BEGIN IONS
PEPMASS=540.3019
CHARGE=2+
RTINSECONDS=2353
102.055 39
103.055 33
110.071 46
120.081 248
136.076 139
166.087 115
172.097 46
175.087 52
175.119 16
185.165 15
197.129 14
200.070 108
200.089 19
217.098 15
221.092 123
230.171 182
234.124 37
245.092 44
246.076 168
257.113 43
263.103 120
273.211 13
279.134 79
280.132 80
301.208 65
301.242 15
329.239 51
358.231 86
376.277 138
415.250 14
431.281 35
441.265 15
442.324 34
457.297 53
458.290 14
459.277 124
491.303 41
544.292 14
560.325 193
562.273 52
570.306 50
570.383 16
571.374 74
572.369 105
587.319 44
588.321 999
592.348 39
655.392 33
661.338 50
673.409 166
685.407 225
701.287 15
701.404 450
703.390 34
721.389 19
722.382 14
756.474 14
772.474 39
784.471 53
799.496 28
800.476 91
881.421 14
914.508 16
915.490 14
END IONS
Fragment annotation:
mz,ion
166.087,y1
280.132,y2
722.382,y6
301.208,b1
358.231,b2
459.277,b3
588.321,b4
701.404,b5
800.476,b6
914.508,b7
263.103,y2-NH3
441.265,b3-H2O
570.306,b4-H2O
273.211,a1
431.281,a3
560.325,a4
673.409,a5
772.474,a6
102.055,Imm-E
120.081,Imm-F
230.171,tag ion
Peptide: [+229.1629]-AGTELVNF
Probability correct: 0.99
Mods: a TMT 6/10/11-plex tag on the N-terminus
Precursor error: +2.9 ppm
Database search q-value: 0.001
Organism: Homo sapiens
Observed mass: 1078.589 Da
Order not shown by the fragments: none

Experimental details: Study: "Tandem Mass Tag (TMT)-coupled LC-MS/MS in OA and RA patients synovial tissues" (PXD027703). This one is from Homo sapiens. Synovial tissue lysed in SDT buffer (SDS, Tris, DTT), trypsin digestion, TMT labelling, high pH reversed-phase fractionation into fractions, LC-MS/MS on Q Exactive. Recorded for this sample: run type: fraction series; material: synovial tissue; mixed groups: rheumatoid arthritis pools and osteoarthritis pools; extract: high pH reversed-phase peptide fraction. Protease for the digest: trypsin. Acquisition details: instrument Q Exactive, fragmentation HCD.